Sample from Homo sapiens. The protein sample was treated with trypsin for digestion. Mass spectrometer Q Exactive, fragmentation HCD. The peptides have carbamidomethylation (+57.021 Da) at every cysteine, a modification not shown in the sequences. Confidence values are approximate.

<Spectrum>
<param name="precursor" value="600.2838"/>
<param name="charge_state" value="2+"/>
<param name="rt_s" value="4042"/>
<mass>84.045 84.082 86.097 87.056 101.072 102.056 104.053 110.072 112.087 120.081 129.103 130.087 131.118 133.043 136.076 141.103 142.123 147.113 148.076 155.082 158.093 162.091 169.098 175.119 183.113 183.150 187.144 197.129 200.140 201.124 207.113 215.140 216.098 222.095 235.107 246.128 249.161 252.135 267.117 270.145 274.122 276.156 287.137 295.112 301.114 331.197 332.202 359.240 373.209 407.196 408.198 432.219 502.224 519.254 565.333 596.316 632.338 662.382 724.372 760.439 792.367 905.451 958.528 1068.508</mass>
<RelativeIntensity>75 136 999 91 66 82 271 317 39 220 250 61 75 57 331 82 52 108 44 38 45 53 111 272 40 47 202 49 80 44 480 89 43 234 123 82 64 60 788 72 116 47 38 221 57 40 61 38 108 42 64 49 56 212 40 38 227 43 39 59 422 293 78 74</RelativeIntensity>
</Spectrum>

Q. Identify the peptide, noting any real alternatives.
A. MYLCLSQER
How sure: 0.99
Lower-ranked matches: none close

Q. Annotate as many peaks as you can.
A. y1 175.119; y3 432.219; y4 519.254; y5 632.338; y6 792.367; y7 905.451; y8 1068.508; b2 295.112; b3 408.198; y1-NH3 158.093; y2-NH3 287.137; y4-NH3 502.224; a2 267.117; int(LS-H2O) 183.113; int(LS) 201.124; int(SQ) 216.098; int(LC-CO) 246.128; int(LC) 274.122; Imm-E-H2O 84.045; Imm-L/I 86.097; Imm-Q 101.072; Imm-E 102.056; Imm-M 104.053; Imm-R-NH3 112.087; Imm-C(cam) 133.043; Imm-Y 136.076

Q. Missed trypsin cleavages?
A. None were missed.

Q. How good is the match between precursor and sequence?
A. Calc. m/z 600.2810, error +4.6 ppm.